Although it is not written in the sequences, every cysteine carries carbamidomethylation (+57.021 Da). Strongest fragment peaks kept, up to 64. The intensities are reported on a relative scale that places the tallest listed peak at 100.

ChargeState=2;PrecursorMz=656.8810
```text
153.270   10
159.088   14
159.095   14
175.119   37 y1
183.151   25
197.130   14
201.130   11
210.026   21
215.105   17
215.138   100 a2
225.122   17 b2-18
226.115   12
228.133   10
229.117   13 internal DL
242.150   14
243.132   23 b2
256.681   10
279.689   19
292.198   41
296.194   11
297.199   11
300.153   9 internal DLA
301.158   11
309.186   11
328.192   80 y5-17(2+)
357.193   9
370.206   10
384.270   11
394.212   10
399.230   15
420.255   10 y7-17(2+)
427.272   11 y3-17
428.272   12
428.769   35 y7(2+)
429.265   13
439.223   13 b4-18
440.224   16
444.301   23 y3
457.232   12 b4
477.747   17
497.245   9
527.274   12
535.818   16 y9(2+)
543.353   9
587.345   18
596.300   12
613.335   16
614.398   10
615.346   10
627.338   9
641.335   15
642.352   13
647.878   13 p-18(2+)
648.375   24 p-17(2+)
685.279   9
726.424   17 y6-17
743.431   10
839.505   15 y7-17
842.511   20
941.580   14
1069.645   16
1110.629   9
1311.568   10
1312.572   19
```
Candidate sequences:
- EIVDLALDRIR (confidence 90%)
Formula: C57H101N17O18
Calculated monoisotopic mass: 1311.7510 Da
Mass error: -2.7 ppm
Bond coverage: 4 of 10
Neutral mass: 1311.747 Da
Looks chimeric with: LQQVVEAVVLGR (2+), giving 242.150 b2 | 370.206 b3 | 614.398 y6 | 842.511 y8 | 941.580 y9

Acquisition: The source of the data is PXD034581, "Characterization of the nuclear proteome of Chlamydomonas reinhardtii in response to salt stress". The sample comes from Chlamydomonas reinhardtii. Sample details: strain: CC-503 cw92 mt+; material: cells; extract: nuclear proteins; medium: TAP medium; time: 24 h. The protease used was trypsin. Analysis was carried out on maXis.